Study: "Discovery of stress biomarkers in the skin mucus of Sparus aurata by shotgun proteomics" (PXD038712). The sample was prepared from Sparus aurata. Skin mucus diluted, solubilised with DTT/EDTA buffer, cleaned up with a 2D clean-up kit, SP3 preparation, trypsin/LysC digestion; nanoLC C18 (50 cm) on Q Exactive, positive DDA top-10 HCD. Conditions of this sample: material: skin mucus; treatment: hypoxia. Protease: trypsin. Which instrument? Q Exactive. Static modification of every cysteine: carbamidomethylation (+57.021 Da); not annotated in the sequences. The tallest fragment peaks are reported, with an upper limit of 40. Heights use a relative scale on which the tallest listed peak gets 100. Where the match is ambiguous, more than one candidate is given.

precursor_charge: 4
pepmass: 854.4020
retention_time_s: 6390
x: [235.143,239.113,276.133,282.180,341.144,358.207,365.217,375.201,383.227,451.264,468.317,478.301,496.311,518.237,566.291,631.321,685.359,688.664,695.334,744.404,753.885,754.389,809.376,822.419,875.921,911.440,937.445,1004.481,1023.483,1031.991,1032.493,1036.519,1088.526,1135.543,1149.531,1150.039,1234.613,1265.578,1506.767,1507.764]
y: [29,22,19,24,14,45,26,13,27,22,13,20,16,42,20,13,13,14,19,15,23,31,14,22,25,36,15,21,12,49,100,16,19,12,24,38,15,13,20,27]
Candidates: {"HTIVDENSNGNGPAWASGVNKDDYQLICPNK with an M+1 precursor": 0.60, "HTIVDENSNGN[+0.9840]GPAWASGVNKDDYQLICPNK": 0.15, "HTIVDENSN[+0.9840]GNGPAWASGVNKDDYQLICPNK": 0.15}
Measured neutral mass: 3413.579 Da (M+1 peak)
Fragment matches, assuming the first:
  239.113 b2
  358.207 y3
  451.264 b4
  518.237 y4
  566.291 b5
  631.321 y5
  695.334 b6
  744.404 y6
  809.376 b7
  875.921 y15²⁺
  911.440 y16²⁺
  1004.481 y17²⁺
  1088.526 y19²⁺
  1265.578 y10